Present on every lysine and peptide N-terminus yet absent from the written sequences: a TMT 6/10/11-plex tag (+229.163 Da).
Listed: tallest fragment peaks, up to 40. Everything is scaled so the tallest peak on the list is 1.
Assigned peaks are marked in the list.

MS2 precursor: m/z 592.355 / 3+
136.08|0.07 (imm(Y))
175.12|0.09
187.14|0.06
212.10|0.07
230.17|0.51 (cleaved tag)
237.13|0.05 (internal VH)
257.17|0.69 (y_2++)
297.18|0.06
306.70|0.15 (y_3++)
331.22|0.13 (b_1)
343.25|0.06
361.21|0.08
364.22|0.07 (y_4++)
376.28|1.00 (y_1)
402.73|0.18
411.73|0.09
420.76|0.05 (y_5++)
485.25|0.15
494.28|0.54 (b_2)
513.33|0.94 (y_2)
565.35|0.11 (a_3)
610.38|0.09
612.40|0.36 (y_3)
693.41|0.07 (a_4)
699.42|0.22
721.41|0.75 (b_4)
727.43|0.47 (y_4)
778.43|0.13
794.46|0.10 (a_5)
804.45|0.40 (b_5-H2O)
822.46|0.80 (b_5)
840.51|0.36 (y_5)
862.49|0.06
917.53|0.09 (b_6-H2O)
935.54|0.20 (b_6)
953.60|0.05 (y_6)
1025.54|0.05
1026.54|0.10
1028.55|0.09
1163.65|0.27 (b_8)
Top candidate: TYVQTILDVHK [99%]
Molecular formula: C76[13C]8H137N17[15N]2O22
Calculated monoisotopic mass: 1774.0395 Da
Explained intensity: 84%
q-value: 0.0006
Measured neutral mass: 1774.043 Da

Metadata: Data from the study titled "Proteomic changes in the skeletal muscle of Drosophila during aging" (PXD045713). The material is from Drosophila melanogaster. The digest was prepared with trypsin. Instrument = Orbitrap Fusion; fragmentation = HCD.